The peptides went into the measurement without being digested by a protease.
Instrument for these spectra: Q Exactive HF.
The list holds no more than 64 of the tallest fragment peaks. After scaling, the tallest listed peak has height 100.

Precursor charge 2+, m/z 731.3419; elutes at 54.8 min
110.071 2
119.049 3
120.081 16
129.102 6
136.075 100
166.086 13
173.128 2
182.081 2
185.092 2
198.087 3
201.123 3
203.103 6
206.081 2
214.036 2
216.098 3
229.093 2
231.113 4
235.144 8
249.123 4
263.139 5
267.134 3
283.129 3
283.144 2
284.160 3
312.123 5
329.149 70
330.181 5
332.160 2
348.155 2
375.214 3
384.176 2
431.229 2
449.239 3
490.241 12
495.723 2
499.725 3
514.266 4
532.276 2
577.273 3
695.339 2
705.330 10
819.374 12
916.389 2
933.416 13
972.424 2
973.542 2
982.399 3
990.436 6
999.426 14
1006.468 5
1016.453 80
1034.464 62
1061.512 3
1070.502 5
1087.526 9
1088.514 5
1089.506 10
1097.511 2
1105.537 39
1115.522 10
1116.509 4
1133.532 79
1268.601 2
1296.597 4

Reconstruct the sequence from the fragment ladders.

The neutral mass calculated from the precursor m/z 731.3419 and charge 2+ is 1460.669 Da.

b ladder, read from the N-terminal end, beginning with a proton (1.007):
b? 375.214: +374.207 = a gap (residues unknown)
b? 490.241: +115.027 = D
b? 577.273: +87.032 = S
b? 705.330: +128.057 = Q
b? 819.374: +114.044 = N
b? 933.416: +114.042 = N
b? 1034.464: +101.048 = T
b? 1133.532: +99.068 = V
b? 1296.597: +163.065 = Y
Spacing between the final b ion and MH+ minus water: 147.07 = F

Partial sequence: <374.207>DSQNNTVYF.

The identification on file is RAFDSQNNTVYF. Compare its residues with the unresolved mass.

374.207: RAF, 374.207 by calculation
Peptide mass: 1460.668 Da (calculated).

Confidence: firm
Peak identities:
| m/z | ion |
|---|---|
| 166.086 | y1 |
| 329.149 | y2 |
| 375.214 | b3 |
| 490.241 | b4 |
| 577.273 | b5 |
| 705.330 | b6 |
| 819.374 | b7 |
| 933.416 | b8 |
| 1034.464 | b9 |
| 1133.532 | b10 |
| 1296.597 | b11 |
| 916.389 | b8-NH3 |
| 1016.453 | b9-H2O |
| 1115.522 | b10-H2O |
| 1116.509 | b10-NH3 |
| 1006.468 | a9 |
| 1105.537 | a10 |
| 1268.601 | a11 |
| 173.128 | int(TV-CO) |
| 198.087 | int(SQ-H2O) |
| 201.123 | int(TV) |
| 216.098 | int(SQ) |
| 229.093 | int(NN) |
| 235.144 | int(VY-CO) |
| 263.139 | int(VY) |
| 120.081 | immonium F |
| 136.075 | immonium Y |